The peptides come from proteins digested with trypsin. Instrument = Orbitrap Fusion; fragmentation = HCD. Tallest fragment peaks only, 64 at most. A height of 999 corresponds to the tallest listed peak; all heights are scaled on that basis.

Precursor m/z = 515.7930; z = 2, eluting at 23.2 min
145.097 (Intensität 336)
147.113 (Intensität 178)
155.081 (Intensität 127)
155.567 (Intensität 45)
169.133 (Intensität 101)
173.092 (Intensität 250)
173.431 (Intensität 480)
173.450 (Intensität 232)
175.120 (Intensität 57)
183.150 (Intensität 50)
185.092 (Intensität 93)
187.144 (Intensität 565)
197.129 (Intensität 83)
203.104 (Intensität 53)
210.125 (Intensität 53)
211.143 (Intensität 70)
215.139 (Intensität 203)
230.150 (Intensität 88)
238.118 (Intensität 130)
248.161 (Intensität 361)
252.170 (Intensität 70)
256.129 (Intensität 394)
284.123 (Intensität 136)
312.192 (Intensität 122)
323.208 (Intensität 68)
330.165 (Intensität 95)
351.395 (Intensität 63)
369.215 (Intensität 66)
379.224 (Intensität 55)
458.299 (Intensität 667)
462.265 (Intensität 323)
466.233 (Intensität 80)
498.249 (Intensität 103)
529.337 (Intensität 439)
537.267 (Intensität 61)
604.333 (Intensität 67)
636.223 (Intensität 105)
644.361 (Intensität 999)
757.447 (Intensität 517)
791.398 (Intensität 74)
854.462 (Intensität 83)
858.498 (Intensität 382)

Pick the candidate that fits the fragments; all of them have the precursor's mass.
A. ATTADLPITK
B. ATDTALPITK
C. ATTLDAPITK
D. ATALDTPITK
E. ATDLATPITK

Choose C, ATTLDAPITK. Counting the matched b and y ions gives 7 for A, 5 for B, 9 for C, 5 for D and 5 for E.

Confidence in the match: 99%
Fragment ions:
* 145.097 = a2
* 147.113 = y1
* 155.081 = b2-18
* 173.092 = b2
* 183.150 = int(PI-28)
* 185.092 = int(TT-18)
* 187.144 = int(TL-28)
* 197.129 = int(TL-18)
* 203.104 = int(TT)
* 211.143 = int(PI)
* 215.139 = int(TL)
* 230.150 = y2-18
* 248.161 = y2
* 256.129 = b3-18
* 284.123 = int(DAP)
* 312.192 = int(PIT)
* 330.165 = int(TLD)
* 369.215 = b4-18
* 379.224 = y7(2+)
* 458.299 = y4
* 529.337 = y5
* 644.361 = y6
* 757.447 = y7
* 858.498 = y8